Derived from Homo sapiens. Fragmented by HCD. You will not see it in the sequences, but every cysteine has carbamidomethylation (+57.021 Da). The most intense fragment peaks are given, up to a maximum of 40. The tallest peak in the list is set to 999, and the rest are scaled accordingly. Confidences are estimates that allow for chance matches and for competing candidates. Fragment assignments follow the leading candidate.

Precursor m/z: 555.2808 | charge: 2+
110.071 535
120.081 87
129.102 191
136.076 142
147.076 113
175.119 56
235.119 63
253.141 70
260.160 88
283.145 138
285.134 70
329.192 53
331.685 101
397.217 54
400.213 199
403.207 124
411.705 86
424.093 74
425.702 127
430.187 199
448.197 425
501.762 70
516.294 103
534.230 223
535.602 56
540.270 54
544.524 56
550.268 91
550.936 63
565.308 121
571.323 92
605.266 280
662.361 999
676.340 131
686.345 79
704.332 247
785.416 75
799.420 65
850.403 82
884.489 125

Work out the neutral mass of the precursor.
From (m/z − 1.00728) × 2 we get 1108.547 Da.

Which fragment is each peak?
[(662.361, "y6"), (110.071, "immonium H"), (448.197, "b3"), (430.187, "b3-H2O"), (400.213, "y7++"), (136.076, "immonium Y"), (283.145, "a2"), (425.702, "b7++"), (403.207, "HPPA internal"), (565.308, "y5"), (147.076, "y1"), (516.294, "PPAHL internal"), (331.685, "y6++"), (260.160, "y2"), (120.081, "immonium F"), (850.403, "b7"), (285.134, "FH internal"), (799.420, "y7"), (235.119, "HP internal"), (397.217, "y3")]

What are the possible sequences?
1. YFHPPAHLQ	very strong

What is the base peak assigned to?
You are looking at y6 at m/z 662.361, which corresponds to the last 6 residues (PPAHLQ), charge 1+.

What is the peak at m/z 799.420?
For m/z 799.420, the assignment is y7: the last 7 residues (HPPAHLQ), charge 1+.